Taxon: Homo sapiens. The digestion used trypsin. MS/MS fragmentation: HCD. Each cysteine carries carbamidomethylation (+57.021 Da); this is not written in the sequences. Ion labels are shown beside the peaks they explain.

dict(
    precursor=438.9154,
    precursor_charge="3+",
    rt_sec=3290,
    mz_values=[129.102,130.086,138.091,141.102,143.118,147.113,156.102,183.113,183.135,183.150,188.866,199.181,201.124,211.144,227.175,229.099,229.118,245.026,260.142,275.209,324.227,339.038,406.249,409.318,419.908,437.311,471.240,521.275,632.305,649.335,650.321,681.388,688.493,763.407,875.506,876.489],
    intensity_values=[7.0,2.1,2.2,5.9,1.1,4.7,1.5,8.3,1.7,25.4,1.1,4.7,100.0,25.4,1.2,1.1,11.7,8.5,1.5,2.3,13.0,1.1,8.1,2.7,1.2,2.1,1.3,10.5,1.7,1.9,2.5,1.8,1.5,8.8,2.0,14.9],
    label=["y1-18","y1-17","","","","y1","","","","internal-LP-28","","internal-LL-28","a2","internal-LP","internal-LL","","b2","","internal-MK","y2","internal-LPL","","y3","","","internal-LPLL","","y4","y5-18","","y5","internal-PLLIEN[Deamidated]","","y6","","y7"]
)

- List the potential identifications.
  DLPLLIEN[Deamidated]MKK [0.99]

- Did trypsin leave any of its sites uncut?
  1 left uncut: after K10.

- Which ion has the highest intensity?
  Assignment for m/z 201.124: a2, i.e. the first 2 residues (DL), charge 1+, minus CO.